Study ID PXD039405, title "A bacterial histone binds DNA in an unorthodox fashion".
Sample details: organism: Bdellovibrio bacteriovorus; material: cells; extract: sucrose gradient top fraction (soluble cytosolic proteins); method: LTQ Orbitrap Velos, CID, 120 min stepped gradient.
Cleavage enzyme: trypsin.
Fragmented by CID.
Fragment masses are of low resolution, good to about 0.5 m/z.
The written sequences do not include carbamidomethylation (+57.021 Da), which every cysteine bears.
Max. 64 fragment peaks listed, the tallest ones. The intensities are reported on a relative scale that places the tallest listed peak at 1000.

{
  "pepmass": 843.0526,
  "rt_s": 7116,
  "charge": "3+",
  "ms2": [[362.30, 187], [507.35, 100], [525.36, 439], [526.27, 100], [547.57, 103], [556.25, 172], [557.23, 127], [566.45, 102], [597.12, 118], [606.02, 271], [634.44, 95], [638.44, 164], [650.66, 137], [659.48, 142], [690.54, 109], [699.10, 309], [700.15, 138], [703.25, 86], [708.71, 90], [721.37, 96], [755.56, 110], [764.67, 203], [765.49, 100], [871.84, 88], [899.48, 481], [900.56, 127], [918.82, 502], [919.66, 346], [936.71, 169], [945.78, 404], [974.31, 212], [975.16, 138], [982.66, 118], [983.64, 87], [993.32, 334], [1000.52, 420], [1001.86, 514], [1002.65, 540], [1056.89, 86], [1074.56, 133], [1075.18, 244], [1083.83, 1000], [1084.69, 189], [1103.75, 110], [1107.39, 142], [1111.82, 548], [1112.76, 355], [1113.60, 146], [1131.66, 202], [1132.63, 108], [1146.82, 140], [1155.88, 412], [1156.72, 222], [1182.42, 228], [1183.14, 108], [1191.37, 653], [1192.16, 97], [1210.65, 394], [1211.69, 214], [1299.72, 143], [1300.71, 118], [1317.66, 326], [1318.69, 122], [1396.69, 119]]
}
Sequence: HTSINGEVSDAVGEMTNM(+15.99)IYGSAK
Estimated confidence: firm, 99%
Precursor mass error: -0.3 ppm | Share of listed intensity explained: 58% | Cleavages seen: 12 of 23 | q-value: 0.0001 | Observed mass: 2526.136 Da
Identified fragments: b20++ (1083.83), b23++ (1191.37), b19++ (1001.86), y8+ (899.48), y5+ (525.36), y9+ (1000.52), b22++ (1155.88), b18++ (945.78), b12+ (1210.65), y12+ (1317.66), b14++ (699.10), b12++ (606.02), b12+ 13C (1211.69), b15++ (764.67), y10+ (1131.66), y4+ (362.30), b11++ (556.25), b18-H2O++ (936.71), y6+ (638.44), y12++ (659.48), b20-H2O++ (1074.56), y8+ 13C (900.56), y12+ 13C (1318.69), b14+ (1396.69), b15-H2O++ (755.56), y10+ 13C (1132.63), y10++ (566.45), y5-H2O+ (507.35), y5+ 13C (526.27), b7-H2O+ (721.37), b13++ (634.44), b17++ (871.84)